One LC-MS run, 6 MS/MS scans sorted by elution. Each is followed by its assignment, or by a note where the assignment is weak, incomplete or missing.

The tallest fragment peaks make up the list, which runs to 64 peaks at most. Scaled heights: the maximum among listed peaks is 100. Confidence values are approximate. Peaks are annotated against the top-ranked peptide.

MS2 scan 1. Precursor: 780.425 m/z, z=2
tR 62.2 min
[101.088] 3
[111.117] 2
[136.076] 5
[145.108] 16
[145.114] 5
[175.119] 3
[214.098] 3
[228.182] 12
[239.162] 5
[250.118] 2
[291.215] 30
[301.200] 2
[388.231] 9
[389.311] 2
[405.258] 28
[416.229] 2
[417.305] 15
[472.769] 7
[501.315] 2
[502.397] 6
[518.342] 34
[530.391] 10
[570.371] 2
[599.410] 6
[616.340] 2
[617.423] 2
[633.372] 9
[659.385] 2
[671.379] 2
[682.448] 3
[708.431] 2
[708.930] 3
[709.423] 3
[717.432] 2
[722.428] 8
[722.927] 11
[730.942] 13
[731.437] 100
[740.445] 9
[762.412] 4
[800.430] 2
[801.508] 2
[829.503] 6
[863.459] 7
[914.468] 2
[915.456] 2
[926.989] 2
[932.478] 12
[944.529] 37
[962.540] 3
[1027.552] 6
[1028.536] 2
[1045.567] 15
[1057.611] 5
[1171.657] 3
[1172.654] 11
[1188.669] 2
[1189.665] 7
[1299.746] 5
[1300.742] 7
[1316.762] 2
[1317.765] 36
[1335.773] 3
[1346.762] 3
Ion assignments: tag ion 145.108 | y1 291.215 | y2-NH3 388.231 | a1 389.311 | y2 405.258 | b1 417.305 | b6-H3PO4++ 472.769 | y3-NH3 501.315 | a2 502.397 | y3 518.342 | b2 530.391 | b3-H3PO4 599.410 | y4-NH3 616.340 | y4 633.372 | parent-H3PO4++ 731.437 | y5 762.412 | b5-H3PO4 829.503 | y6 863.459 | y7-H3PO4 932.478 | b6-H3PO4 944.529 | y8-H3PO4 1045.567 | b7-H3PO4 1057.611 | b8-H3PO4 1171.657
Likeliest peptide: (itraq4)-K(itraq4)IS(ph)TEDINK(itraq4) - probable; or (itraq4)-K(itraq4)IST(ph)EDINK(itraq4) - unlikely
Bond coverage: 8 of 8

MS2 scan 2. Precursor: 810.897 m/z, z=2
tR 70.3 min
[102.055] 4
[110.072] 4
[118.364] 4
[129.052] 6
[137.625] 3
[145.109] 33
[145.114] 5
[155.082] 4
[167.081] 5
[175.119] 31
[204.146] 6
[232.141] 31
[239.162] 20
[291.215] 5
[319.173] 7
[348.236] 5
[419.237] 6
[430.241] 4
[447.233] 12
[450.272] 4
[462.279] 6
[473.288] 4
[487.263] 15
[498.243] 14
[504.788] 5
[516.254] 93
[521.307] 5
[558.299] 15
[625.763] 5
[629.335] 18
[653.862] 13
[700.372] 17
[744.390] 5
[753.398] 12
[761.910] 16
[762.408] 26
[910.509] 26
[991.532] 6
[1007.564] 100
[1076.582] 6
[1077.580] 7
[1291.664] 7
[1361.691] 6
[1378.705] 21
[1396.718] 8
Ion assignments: tag ion 145.109 | GP internal 155.082 | y1 175.119 | a1 204.146 | b1 232.141 | b2 319.173 | a3 419.237 | y4 430.241 | b3 447.233 | PPLAA internal 450.272 | y5 487.263 | b4-H3PO4 516.254 | PPLAAA internal 521.307 | y6 558.299 | y7 629.335 | y8 700.372 | parent-H3PO4++ 761.910 | parent-H3PO4++ iso1 762.408 | y10 910.509 | y11 1007.564 | y12-H3PO4 1076.582 | y12-H3PO4 iso1 1077.580 | y14-H3PO4 1291.664
Likeliest peptide: (itraq4)-SSQS(ph)PPLAAAGPSAR - confident
Bond coverage: 11 of 14

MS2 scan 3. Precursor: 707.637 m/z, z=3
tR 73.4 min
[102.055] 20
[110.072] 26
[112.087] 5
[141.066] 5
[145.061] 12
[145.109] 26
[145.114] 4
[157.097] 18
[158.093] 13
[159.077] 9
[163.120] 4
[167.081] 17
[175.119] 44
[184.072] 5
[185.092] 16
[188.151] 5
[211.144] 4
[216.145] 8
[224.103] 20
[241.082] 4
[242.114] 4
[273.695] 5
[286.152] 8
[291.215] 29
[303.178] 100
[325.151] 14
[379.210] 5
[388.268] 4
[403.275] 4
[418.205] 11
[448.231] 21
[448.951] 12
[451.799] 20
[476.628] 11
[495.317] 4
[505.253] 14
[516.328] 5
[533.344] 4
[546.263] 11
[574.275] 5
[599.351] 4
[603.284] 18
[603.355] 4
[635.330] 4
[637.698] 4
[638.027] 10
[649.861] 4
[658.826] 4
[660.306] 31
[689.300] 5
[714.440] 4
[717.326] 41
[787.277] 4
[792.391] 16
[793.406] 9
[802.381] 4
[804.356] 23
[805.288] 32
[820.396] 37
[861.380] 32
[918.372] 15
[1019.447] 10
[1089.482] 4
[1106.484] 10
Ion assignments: immonium R-NH3 112.087 | GT-H2O internal 141.066 | GS internal 145.061 | tag ion 145.109 | PS-CO internal 157.097 | y1-NH3 158.093 | GT internal 159.077 | PS-H2O internal 167.081 | y1 175.119 | PS internal 185.092 | a1 188.151 | LP internal 211.144 | b1 216.145 | PSG-H2O internal 224.103 | PSG internal 242.114 | y3-NH3 286.152 | y3 303.178 | b2 379.210 | y4 418.205 | b3-H3PO4 448.231 | b4-H3PO4 505.253 | y6 546.263 | y7 603.284 | y8 660.306 | y9 717.326 | b6-H2O 787.277 | y10 804.356 | b6 805.288 | b7-H3PO4 820.396 | y11 861.380 | b7 918.372 | y13 1019.447 | y14 1106.484
Likeliest peptide: (itraq4)-AYS(ph)GSDLPSGTGSGGGGADGAR - probable
Bond coverage: 15 of 21

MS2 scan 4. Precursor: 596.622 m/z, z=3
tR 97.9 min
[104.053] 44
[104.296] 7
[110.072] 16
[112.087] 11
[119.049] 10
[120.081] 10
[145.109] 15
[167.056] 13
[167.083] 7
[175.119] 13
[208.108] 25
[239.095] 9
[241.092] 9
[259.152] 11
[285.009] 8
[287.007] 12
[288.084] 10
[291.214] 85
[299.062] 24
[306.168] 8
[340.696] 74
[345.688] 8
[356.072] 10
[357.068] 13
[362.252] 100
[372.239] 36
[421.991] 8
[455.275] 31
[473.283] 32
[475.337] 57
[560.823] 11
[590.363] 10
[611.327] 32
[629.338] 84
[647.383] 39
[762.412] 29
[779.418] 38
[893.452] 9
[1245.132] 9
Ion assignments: immonium M 104.053 | tag ion 145.109 | b1 259.152 | y1 291.214 | y2 362.252 | b2 372.239 | y3 475.337
Likeliest peptide: (itraq4)-NIS(ph)K(itraq4)S(ph)M(ox)GMLAK(itraq4) - possible; or (itraq4)-NIS(ph)K(itraq4)S(ph)MGM(ox)LAK(itraq4) - possible

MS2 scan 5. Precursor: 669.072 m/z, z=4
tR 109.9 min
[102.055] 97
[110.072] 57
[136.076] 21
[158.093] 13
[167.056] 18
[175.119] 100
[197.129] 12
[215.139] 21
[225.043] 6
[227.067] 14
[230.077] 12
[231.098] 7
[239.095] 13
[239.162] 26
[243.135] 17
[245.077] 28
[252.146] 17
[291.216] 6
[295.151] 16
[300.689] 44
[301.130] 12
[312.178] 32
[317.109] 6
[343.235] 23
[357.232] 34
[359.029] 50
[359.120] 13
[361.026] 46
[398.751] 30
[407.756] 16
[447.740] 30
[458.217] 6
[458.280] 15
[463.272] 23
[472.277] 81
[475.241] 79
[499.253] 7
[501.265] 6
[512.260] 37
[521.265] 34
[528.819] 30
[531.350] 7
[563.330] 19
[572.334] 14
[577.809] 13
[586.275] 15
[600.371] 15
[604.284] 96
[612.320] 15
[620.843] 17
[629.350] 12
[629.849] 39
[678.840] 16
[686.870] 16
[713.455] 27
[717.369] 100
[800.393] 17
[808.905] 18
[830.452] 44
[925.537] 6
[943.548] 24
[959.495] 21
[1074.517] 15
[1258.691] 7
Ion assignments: immonium E 102.055 | immonium H 110.072 | immonium Y 136.076 | y1-NH3 158.093 | y1 175.119 | IT-H2O internal 197.129 | IT internal 215.139 | ED-H2O internal 227.067 | DN internal 230.077 | TE internal 231.098 | EI internal 243.135 | ED internal 245.077 | y2-NH3 295.151 | b3-H3PO4++ 300.689 | YH internal 301.130 | y2 312.178 | SDN internal 317.109 | b4-H3PO4++ 357.232 | DNE internal 359.120 | b5-H3PO4++ 407.756 | b5-H2O++ 447.740 | y3-NH3 458.217 | b6-H3PO4++ 472.277 | y3 475.241 | b6-H2O++ 512.260 | b6++ 521.265 | b7-H3PO4++ 528.819 | b2 531.350 | b8-H3PO4++ 572.334 | b7++ 577.809 | y4-H2O 586.275 | b3-H3PO4 600.371 | y4 604.284 | b8-H2O++ 612.320 | b9-H3PO4++ 629.849 | b9++ 678.840 | b10-H3PO4++ 686.870 | b4-H3PO4 713.455 | y5 717.369 | b12-H3PO4++ 808.905 | y6 830.452 | b6-H3PO4 943.548 | y7 959.495 | y8 1074.517 | b9-H3PO4 1258.691
Likeliest peptide: (itraq4)-K(itraq4)NS(ph)ITEISDNEDELLEYHR - confident
Bond coverage: 12 of 18

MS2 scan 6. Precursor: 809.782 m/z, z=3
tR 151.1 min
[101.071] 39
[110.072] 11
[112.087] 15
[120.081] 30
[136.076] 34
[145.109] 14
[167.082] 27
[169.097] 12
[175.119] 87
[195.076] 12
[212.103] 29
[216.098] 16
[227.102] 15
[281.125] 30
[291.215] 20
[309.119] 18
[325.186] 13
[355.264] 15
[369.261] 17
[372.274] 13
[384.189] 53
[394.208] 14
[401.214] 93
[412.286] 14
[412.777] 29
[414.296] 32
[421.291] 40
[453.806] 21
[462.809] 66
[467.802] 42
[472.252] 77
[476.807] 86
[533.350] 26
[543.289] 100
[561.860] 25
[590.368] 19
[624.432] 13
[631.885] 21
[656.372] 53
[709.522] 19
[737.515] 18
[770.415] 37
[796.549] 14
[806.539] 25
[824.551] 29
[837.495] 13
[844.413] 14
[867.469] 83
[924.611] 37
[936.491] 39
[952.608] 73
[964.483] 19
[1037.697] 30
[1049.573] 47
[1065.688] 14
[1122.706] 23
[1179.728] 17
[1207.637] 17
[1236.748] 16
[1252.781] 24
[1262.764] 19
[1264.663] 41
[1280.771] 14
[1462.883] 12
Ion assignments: immonium Q 101.071 | immonium R-NH3 112.087 | tag ion 145.109 | AP internal 169.097 | y1 175.119 | PN internal 212.103 | SQ internal 216.098 | PE internal 227.102 | PNL internal 325.186 | b5++ 369.261 | y3-NH3 384.189 | y3 401.214 | b6++ 412.777 | b2 414.296 | b7-H2O++ 467.802 | y4 472.252 | b7++ 476.807 | b8++ 533.350 | y5 543.289 | b9++ 561.860 | b10++ 590.368 | b4 624.432 | b11-H2O++ 631.885 | y6 656.372 | a5 709.522 | b5 737.515 | y7 770.415 | a6 796.549 | b6-H2O 806.539 | b6 824.551 | b15-H3PO4++ 837.495 | y8 867.469 | a7 924.611 | y9-H3PO4 936.491 | b7 952.608 | a8 1037.697 | y10-H3PO4 1049.573 | b8 1065.688 | b9 1122.706 | b10 1179.728 | y12-H3PO4 1207.637 | a11 1252.781 | b11-H2O 1262.764 | y13-H3PO4 1264.663 | b11 1280.771 | b13-H3PO4 1462.883
Likeliest peptide: (itraq4)-LRPLLSQLGGTLS(ph)PNLAAPER - confident
Bond coverage: 16 of 20

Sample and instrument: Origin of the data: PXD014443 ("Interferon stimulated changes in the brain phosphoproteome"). The origin of the sample is Mus musculus. The sample: material: primary astrocytes; extract: singly phosphorylated peptides; fraction: 2. Digestion of the proteins employed trypsin. Mass spectrometer used: Q Exactive.